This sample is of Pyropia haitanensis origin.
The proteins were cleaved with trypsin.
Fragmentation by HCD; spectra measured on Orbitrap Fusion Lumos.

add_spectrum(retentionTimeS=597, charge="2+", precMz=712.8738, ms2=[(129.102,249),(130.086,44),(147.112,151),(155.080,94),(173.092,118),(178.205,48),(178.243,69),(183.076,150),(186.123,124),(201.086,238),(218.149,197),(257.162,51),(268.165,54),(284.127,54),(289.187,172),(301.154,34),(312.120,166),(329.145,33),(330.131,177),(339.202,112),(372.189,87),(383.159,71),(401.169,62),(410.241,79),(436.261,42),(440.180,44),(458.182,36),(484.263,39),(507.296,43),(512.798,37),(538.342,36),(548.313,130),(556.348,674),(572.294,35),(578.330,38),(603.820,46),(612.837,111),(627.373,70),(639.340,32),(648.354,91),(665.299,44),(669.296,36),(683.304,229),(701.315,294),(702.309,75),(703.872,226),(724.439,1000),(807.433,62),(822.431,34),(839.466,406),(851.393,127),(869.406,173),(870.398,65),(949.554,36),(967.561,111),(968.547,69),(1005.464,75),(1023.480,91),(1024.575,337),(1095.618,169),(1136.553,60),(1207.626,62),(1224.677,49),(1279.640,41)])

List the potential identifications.
EAEAGKDPAPGLAAK (prob. 0.99)

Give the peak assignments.
| m/z | ion |
|---|---|
| 147.11 | y1 |
| 218.15 | y2 |
| 289.19 | y3 |
| 556.35 | y6 |
| 627.37 | y7 |
| 724.44 | y8 |
| 839.47 | y9 |
| 967.56 | y10 |
| 1024.58 | y11 |
| 512.80 | y11++ |
| 1095.62 | y12 |
| 548.31 | y12++ |
| 1224.68 | y13 |
| 612.84 | y13++ |
| 648.35 | y14++ |
| 201.09 | b2 |
| 330.13 | b3 |
| 401.17 | b4 |
| 458.18 | b5 |
| 701.32 | b7 |
| 869.41 | b9 |
| 1023.48 | b11 |
| 1136.55 | b12 |
| 129.10 | y1-H2O |
| 130.09 | y1-NH3 |
| 822.43 | y9-NH3 |
| 949.55 | y10-H2O |
| 1207.63 | y13-NH3 |
| 603.82 | y13-H2O++ |
| 639.34 | y14-H2O++ |
| 183.08 | b2-H2O |
| 312.12 | b3-H2O |
| 383.16 | b4-H2O |
| 440.18 | b5-H2O |
| 683.30 | b7-H2O |
| 851.39 | b9-H2O |
| 1005.46 | b11-H2O |
| 173.09 | a2 |
| 703.87 | parent-H2O++ |
| 155.08 | int(PG) |
| 186.12 | int(GK) |
| 257.16 | int(AGK) |
| 268.17 | int(PGL) |
| 284.13 | int(DPA) |
| 301.15 | int(GKD) |
| 329.15 | int(AEAG) |
| 339.20 | int(APGL) |
| 372.19 | int(AGKD) |
| 410.24 | int(PGLAA) |
| 507.30 | int(PAPGLA) |

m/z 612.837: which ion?
It is y13++ at m/z 612.837: the last 13 residues (EAGKDPAPGLAAK), charge 2+.